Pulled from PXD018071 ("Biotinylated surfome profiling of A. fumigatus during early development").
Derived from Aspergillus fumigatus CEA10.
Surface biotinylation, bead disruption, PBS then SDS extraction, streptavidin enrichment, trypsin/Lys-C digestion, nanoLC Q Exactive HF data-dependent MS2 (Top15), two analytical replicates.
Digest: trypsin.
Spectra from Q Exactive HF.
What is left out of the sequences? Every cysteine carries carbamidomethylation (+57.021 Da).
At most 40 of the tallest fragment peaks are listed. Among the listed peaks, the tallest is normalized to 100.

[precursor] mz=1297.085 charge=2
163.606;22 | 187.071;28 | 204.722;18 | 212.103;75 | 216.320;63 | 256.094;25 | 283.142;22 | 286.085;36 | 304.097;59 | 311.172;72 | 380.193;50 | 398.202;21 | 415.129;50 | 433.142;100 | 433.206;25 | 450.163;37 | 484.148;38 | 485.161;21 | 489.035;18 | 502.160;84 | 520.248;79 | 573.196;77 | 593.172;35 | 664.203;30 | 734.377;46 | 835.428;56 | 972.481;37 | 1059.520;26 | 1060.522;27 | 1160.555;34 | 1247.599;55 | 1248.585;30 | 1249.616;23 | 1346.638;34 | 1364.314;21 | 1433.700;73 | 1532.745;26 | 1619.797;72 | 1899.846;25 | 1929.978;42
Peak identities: 187.071 [int GE], 212.103 [int PN], 283.142 [int APN], 286.085 [b3-H2O], 304.097 [b3], 311.172 [int PNV], 398.202 [int PNVS], 415.129 [b4-H2O], 433.142 [b4], 520.248 [y6], 593.172 [b5], 664.203 [b6], 734.377 [y8], 835.428 [y9], 972.481 [y10], 1059.520 [y11], 1060.522 [y11 iso1], 1160.555 [y12], 1247.599 [y13], 1433.700 [y15], 1619.797 [y17], 1929.978 [y20]
Candidate: [Formyl]-MSGECAPNVSVSVSTSHTTISGGGSR (confidence 0.90)
Mods: formylation on the N-terminus | Cleavages seen: 13 of 25 | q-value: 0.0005 | From protein: Keratin, type II cytoskeletal 1 (KRT1, P04264) | Position in protein: 493-518 | Observed mass: 2592.155 Da | Residues whose order the peaks leave open: M1-G3, P7-V9, S10-V11, S12-V13, T19-I20, S21-R26